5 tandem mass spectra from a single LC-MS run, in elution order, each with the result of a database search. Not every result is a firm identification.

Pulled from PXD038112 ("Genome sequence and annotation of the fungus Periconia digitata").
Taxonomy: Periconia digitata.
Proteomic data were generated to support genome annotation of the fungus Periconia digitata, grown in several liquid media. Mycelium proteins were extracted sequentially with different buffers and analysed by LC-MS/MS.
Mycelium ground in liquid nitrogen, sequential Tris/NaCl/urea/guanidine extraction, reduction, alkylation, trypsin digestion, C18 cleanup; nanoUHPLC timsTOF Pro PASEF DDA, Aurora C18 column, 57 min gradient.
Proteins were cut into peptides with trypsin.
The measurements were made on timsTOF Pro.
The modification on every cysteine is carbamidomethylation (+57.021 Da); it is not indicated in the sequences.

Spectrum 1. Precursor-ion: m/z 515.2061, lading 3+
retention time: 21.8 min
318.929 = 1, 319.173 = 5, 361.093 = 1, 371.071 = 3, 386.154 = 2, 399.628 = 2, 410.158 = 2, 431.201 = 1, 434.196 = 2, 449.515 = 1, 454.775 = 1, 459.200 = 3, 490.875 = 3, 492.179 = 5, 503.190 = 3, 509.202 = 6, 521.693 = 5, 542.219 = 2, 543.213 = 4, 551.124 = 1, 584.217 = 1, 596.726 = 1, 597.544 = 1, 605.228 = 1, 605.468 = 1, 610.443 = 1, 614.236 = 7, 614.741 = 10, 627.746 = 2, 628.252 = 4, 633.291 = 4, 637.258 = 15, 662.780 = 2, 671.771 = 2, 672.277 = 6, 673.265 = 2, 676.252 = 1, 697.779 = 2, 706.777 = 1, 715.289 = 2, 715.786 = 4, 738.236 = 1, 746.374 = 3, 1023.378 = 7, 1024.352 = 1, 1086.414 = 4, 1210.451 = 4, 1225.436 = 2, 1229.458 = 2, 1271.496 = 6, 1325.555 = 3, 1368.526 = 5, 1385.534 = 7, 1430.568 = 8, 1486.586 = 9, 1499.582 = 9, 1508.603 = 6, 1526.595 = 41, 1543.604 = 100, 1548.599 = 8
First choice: unassigned

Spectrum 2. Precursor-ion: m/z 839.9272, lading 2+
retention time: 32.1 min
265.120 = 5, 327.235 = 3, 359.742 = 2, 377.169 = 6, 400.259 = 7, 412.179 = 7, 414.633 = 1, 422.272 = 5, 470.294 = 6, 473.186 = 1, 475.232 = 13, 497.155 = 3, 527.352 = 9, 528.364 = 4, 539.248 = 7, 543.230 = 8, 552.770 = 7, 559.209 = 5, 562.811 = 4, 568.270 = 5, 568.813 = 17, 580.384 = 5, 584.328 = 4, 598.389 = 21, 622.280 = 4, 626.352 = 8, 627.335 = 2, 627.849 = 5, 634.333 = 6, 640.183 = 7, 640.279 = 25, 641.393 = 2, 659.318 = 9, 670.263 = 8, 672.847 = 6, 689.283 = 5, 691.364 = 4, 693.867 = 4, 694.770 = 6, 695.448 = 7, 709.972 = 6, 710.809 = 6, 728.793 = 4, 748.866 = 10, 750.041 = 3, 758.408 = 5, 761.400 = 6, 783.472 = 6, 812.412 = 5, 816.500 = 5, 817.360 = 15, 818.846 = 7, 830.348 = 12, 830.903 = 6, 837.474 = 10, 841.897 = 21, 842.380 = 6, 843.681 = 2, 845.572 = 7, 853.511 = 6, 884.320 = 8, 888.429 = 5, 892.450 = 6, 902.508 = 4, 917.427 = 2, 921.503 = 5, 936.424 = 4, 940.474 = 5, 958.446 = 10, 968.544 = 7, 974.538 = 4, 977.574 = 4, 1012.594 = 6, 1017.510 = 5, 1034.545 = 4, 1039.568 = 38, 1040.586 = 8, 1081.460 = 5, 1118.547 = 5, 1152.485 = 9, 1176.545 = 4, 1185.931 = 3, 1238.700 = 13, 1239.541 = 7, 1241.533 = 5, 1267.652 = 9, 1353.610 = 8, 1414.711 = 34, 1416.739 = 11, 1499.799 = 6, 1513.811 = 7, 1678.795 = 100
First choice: KVVISAPSADAPMFVM[Oxidation]
ID confidence: 99%
Lower-ranked matches: none in contention
Formula: C75H123N17O22S2
Theoretical neutral mass: 1677.8470 Da
Precursor error: -4.3 ppm
Matched intensity: 32%
Bond coverage: 12 of 15
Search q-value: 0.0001
Matched peaks: 265.120 [y_2], 327.235 [b_3], 475.232 [internal-PMFV], 527.352 [b_5], 543.230 [y_4], 568.813 [b_12(2+)], 580.384 [b_6-H2O], 598.389 [b_6], 634.333 [b_13(2+)], 640.279 [y_5], 695.448 [b_7], 853.511 [b_9], 968.544 [b_10], 1039.568 [b_11], 1081.460 [y_10], 1152.485 [y_11], 1239.541 [y_12], 1267.652 [b_13], 1414.711 [b_14], 1513.811 [b_15]

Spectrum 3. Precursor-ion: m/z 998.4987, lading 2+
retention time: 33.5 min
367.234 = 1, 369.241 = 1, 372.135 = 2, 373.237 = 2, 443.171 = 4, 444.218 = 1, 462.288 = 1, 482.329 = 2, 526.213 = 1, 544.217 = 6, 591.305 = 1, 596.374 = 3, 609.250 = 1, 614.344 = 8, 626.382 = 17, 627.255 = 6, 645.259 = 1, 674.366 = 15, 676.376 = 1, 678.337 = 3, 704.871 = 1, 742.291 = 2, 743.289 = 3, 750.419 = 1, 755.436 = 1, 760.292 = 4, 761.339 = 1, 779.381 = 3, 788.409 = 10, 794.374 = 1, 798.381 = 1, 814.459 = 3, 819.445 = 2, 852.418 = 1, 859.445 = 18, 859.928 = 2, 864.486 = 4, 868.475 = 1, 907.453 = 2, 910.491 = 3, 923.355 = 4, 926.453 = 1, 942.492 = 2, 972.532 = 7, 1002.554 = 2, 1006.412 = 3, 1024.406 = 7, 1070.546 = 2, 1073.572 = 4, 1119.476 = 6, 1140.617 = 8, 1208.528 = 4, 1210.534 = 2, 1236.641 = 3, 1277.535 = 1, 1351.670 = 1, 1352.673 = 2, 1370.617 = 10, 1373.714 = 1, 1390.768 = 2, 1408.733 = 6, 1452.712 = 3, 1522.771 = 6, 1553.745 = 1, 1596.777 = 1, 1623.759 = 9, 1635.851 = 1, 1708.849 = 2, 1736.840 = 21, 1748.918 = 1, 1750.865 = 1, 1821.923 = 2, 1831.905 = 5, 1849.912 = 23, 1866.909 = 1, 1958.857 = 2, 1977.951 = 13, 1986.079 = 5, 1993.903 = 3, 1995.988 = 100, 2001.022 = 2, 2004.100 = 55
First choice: KSEVFSTFSDNQPGVLIQ
ID confidence: 99%
Lower-ranked matches: none in contention
Formula: C89H138N22O30
Theoretical neutral mass: 1994.9949 Da
Precursor error: -6.0 ppm
Matched intensity: 42%
Bond coverage: 9 of 17
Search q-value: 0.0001
Matched peaks: 373.237 [y_3], 591.305 [b_5], 626.382 [y_6], 678.337 [b_6], 779.381 [b_7], 859.928 [b_16-H2O(2+)], 868.475 [y_8], 926.453 [b_8], 1070.546 [y_10], 1370.617 [b_12], 1623.759 [b_15], 1708.849 [a_16], 1736.840 [b_16], 1821.923 [a_17], 1831.905 [b_17-H2O], 1849.912 [b_17], 1995.988 [precursor]

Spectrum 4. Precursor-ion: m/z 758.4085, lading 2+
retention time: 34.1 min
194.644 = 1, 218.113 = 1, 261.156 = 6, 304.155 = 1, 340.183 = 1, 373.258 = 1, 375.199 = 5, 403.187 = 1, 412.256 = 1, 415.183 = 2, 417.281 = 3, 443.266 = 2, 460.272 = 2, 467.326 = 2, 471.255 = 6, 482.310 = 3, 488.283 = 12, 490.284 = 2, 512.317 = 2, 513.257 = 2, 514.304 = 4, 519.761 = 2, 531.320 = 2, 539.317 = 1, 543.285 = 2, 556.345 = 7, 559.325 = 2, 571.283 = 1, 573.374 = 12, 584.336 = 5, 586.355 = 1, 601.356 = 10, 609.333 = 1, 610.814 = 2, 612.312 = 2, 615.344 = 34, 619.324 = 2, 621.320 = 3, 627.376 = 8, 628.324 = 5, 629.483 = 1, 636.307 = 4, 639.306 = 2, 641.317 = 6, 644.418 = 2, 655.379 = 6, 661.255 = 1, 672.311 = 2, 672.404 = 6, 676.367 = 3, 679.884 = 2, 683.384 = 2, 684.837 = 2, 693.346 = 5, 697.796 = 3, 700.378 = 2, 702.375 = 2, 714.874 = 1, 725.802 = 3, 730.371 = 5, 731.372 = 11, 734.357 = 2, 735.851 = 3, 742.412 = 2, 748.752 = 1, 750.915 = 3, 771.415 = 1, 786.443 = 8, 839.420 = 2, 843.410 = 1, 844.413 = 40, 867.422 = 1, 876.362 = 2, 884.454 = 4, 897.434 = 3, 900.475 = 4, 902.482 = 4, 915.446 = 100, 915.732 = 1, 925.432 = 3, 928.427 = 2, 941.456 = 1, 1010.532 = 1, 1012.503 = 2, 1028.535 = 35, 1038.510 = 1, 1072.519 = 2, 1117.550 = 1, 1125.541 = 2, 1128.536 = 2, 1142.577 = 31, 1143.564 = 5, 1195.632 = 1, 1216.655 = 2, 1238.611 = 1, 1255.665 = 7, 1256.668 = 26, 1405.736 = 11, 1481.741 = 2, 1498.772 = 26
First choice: LFLNLANDPTIER
ID confidence: 99%
Lower-ranked matches: none in contention
Formula: C68H110N18O21
Theoretical neutral mass: 1514.8093 Da
Precursor error: -4.5 ppm
Matched intensity: 57%
Bond coverage: 7 of 12
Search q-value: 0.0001
Matched peaks: 261.156 [b_2], 375.199 [internal-FLN], 412.256 [internal-LNLA], 471.255 [b_4-NH3], 488.283 [b_4], 584.336 [b_5-NH3], 615.344 [y_5], 619.324 [y_11-H2O(2+)], 628.324 [y_11(2+)], 655.379 [b_6-NH3], 672.404 [b_6], 693.346 [y_12-NH3(2+)], 730.371 [y_6], 786.443 [b_7], 844.413 [y_7], 884.454 [b_8-NH3], 897.434 [y_8-H2O], 915.446 [y_8], 1010.532 [y_9-H2O], 1028.535 [y_9], 1125.541 [y_10-NH3], 1142.577 [y_10], 1195.632 [b_11-NH3], 1255.665 [y_11]

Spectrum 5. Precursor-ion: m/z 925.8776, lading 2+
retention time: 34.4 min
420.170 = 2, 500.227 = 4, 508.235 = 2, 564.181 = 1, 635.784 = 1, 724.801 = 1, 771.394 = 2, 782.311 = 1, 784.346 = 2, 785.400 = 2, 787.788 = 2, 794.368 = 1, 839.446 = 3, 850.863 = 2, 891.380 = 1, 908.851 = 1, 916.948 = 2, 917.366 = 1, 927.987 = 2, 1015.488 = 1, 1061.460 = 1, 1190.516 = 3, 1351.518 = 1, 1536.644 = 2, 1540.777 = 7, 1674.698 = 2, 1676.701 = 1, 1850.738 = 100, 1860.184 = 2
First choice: ASEDCVEEFFHLAHC
ID confidence: 80%
Lower-ranked matches: none in contention
Matched peaks: 500.227 [y_4], 635.784 [y_10-H2O(2+)], 724.801 [y_11(2+)], 782.311 [y_12(2+)], 784.346 [y_6], 917.366 [precursor-NH3(2+)], 1351.518 [b_11], 1850.738 [precursor]